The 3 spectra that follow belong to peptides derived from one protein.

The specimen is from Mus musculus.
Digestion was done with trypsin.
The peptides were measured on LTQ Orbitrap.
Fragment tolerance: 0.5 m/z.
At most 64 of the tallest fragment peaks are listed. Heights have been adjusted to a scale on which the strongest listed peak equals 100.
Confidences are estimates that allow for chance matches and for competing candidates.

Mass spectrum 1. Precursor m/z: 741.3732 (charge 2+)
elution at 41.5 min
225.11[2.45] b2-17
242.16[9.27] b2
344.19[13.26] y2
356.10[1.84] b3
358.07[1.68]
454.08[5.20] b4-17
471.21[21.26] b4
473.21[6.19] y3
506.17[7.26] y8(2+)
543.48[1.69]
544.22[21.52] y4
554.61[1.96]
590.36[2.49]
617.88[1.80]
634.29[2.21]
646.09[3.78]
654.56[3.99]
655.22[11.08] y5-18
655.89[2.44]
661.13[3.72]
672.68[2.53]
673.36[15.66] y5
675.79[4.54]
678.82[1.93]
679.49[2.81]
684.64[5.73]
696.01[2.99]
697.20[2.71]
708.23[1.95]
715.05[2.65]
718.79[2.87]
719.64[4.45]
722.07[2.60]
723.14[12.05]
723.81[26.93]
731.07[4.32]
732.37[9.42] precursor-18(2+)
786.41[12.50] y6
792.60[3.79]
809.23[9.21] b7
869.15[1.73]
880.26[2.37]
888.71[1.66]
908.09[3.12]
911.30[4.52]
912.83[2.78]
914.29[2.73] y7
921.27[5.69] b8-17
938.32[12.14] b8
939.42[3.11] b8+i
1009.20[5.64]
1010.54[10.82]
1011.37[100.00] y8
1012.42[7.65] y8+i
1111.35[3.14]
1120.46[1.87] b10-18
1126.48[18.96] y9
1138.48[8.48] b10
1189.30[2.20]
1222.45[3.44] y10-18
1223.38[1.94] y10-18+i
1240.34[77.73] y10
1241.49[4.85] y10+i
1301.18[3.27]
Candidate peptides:
- LQNDPQLEAEYR[+6.0201] (almost certain, 99%)

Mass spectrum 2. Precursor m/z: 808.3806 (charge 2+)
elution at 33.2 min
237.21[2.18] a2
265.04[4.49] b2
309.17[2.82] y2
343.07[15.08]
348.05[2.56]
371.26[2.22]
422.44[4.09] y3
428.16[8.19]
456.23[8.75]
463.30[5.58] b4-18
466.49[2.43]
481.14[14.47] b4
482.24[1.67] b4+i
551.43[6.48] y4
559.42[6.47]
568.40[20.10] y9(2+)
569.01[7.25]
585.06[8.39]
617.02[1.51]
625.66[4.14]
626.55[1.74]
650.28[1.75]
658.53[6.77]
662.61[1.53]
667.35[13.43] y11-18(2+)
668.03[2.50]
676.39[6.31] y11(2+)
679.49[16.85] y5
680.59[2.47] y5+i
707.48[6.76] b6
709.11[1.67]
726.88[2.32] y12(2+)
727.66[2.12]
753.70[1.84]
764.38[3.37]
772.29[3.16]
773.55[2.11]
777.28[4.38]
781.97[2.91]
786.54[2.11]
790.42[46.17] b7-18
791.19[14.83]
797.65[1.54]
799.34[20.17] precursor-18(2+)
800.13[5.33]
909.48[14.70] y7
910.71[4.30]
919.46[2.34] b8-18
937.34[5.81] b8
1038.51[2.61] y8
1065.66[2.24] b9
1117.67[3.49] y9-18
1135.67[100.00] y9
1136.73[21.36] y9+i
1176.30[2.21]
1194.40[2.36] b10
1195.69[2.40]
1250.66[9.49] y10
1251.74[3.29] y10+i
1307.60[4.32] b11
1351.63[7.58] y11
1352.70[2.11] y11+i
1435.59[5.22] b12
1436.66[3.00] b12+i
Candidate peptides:
- YTTDPETEQELQR[+6.0201] (almost certain, 99%)

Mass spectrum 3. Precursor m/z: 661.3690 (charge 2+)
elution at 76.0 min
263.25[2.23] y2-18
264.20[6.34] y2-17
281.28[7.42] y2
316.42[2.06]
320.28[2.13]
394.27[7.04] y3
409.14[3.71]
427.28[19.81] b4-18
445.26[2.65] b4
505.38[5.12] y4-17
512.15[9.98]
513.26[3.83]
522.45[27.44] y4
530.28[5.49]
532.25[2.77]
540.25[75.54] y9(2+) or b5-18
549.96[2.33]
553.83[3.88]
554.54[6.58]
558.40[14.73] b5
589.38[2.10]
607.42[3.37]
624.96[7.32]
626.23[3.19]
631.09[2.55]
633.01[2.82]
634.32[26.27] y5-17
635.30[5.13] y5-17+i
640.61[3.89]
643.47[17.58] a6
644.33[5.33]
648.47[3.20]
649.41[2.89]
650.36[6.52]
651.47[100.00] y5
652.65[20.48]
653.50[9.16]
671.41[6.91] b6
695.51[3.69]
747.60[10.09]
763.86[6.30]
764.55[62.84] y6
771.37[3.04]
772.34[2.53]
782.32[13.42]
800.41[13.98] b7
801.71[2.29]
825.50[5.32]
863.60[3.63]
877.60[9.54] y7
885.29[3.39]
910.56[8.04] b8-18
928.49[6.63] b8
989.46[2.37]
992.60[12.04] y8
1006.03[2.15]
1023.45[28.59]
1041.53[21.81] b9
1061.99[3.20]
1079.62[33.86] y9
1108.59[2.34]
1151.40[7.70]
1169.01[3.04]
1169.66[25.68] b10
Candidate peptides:
- ELSDLIEQLQK[+6.0201] (almost certain, 99%)

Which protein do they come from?
Periplakin (Ppl, Q9R269).